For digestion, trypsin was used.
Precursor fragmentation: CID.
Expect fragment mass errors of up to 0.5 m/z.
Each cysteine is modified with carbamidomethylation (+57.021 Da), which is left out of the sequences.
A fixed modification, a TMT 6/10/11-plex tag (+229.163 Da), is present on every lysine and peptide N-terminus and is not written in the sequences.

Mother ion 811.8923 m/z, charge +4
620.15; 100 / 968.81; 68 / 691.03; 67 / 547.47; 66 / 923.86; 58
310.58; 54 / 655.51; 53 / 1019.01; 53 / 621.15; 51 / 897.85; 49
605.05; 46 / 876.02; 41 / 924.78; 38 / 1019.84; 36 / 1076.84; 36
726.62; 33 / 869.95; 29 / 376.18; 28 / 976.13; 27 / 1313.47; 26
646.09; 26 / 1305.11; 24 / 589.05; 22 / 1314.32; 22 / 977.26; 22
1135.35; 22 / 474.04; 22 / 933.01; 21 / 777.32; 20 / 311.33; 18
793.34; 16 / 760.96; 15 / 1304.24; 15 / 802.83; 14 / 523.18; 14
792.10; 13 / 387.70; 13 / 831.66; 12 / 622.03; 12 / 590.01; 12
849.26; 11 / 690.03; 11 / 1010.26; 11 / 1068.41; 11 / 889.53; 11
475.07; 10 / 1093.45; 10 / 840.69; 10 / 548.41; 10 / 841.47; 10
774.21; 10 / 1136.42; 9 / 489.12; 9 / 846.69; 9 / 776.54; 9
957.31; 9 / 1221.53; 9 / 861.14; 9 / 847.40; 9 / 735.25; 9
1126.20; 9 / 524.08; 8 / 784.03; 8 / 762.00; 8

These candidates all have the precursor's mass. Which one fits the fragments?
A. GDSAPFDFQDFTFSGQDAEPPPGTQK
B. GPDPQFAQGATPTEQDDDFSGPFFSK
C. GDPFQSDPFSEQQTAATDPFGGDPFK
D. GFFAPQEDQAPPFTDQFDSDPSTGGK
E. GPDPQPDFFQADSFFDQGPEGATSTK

C. The matched b and y ions number 5 for A, 2 for B, 20 for C, 5 for D and 4 for E.

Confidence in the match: 99%
Peak annotations:
* 376.18 = y1
* 523.18 = y2
* 620.15 = y3
* 310.58 = y3 2+
* 735.25 = y4
* 792.10 = y5
* 849.26 = y6
* 1093.45 = y8
* 840.69 = y14 2+
* 1135.35 = y19 2+
* 646.09 = b4
* 774.21 = b5
* 861.14 = b6
* 976.13 = b7
* 846.69 = b13 2+
* 897.85 = b14 2+
* 933.01 = b15 2+
* 968.81 = b16 2+
* 1019.01 = b17 2+
* 1076.84 = b18 2+
* 923.86 = b15-H2O 2+
* 621.15 = y3 13C